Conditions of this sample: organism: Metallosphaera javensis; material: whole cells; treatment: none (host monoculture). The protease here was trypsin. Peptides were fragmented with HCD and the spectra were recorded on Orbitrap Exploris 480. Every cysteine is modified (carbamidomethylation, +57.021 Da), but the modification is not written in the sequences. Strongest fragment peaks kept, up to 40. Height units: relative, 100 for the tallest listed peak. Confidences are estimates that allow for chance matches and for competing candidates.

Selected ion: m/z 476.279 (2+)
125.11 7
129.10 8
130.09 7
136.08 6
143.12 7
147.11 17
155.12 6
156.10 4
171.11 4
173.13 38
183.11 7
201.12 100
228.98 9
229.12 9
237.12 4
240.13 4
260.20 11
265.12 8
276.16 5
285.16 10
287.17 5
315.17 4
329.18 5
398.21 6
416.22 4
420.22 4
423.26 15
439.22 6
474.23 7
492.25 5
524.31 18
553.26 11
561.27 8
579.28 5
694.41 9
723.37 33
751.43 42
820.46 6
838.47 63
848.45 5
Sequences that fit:
* LSGGITYLK	confident
Molecular formula: C44H74N10O13
Explained intensity: 73%
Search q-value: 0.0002
Observed mass: 950.543 Da
Matched peaks: 201.12 b2 | 838.47 y8 | 751.43 y7 | 173.13 a2 | 524.31 y4 | 147.11 y1 | 423.26 y3 | 260.20 y2 | 694.41 y6 | 265.12 TY internal | 129.10 y1-H2O | 130.09 y1-NH3 | 143.12 GI-CO internal | 183.11 b2-H2O | 820.46 y8-H2O | 136.08 immonium Y | 287.17 a4 | 329.18 GGIT internal | 171.11 GI internal | 315.17 b4 | 237.12 TY-CO internal | 240.13 b3-H2O